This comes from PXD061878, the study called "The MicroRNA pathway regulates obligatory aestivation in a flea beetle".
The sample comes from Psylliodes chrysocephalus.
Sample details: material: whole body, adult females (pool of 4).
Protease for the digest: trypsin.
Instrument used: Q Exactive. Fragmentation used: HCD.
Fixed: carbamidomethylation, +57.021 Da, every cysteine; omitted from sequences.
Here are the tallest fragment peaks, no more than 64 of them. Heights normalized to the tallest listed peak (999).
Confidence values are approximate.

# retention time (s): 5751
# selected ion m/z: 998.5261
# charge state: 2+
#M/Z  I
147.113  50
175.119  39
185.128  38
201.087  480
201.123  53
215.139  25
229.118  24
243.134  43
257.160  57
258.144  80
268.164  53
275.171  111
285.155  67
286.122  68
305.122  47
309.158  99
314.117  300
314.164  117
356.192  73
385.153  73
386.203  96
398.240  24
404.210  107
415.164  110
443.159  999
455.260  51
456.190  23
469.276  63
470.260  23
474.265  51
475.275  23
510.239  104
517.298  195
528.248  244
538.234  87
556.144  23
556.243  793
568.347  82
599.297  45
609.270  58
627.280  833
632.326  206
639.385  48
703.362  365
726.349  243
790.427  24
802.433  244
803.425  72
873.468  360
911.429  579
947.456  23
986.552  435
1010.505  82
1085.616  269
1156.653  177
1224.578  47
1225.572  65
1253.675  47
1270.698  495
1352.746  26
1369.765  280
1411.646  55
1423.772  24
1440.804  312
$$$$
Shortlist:
1) (pyro)-QMAEIAVNAVLAVADLEQK - 99%
Modifications: cyclisation to pyroglutamate on the N-terminus
Molecular formula: C87H146N22O29S
Calculated mass: 1995.0347 Da
Precursor mass error: +1.5 ppm
Matched intensity: 88%
Bond coverage: 16 of 18
Source protein: T-complex protein 1 subunit epsilon (PSYICH_LOCUS14974, A0A9P0GH00)
Position in protein: 185-203
Taxon: Psylliodes chrysocephalus
Matched peaks: 443.159 = b4+ | 627.280 = b6+ | 556.243 = b5+ | 911.429 = b9+ | 1270.698 = y12+ | 201.087 = internal AE | 986.552 = y9+ | 703.362 = y6+ | 873.468 = y8+ | 1440.804 = y14+ | 314.117 = b3+ | 1369.765 = y13+ | 1085.616 = y10+ | 802.433 = y7+ | 528.248 = a5+ | 726.349 = b7+ | 632.326 = y5+ | 517.298 = y4+ | 1156.653 = y11+ | 275.171 = y2+ | 415.164 = a4+ | 404.210 = y3+ | 386.203 = y3-H2O+ | 538.234 = b5-H2O+ | 1010.505 = b10+ | 258.144 = y2-NH3+ | 356.192 = internal AVNA | 286.122 = a3+ | 285.155 = internal AVN | 609.270 = b6-H2O+ | 257.160 = y2-H2O+ | 201.123 = internal DL-CO | 147.113 = y1+ | 1253.675 = y12-NH3+ | 243.134 = internal EI | 185.128 = internal IA | 1352.746 = y13-NH3+ | 215.139 = internal EI-CO | 1423.772 = y14-NH3+ | 229.118 = internal DL | 398.240 = internal IAVN